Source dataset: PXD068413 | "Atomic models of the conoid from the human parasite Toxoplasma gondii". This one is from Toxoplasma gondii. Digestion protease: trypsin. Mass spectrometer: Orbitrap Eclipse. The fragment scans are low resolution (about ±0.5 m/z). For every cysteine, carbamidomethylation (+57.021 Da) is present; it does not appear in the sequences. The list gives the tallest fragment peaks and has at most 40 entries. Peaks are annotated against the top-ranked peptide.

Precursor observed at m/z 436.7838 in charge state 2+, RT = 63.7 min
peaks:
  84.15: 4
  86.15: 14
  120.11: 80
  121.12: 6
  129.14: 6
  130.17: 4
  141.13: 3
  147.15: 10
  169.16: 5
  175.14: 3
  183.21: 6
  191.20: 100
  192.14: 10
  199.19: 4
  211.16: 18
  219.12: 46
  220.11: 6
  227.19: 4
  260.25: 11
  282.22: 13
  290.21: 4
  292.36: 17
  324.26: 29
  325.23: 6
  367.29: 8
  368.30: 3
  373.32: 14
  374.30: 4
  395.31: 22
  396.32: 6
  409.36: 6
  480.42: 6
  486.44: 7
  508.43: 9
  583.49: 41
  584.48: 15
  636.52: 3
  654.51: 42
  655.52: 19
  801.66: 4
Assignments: y1 +K 147.15, y2 +I 260.25, y3 +L 373.32, y4 +L 486.44, y5 +P 583.49, y5²⁺ 292.36, y6 +A 654.51, y7 +F 801.66, b2 +AF 219.12, b3 +A 290.21, y1-H2O 129.14, y6-H2O 636.52, a2 191.20, immonium L/I 86.15, immonium F 120.11, y3 iso1 374.30, y5 iso1 584.48, y6 iso1 655.52
Best candidate: AFAPLLIK
Certainty: very high
Modifications: none
Chemical formula: C44H73N9O9
Neutral mass: 871.553 Da
Residues the ladder does not order: none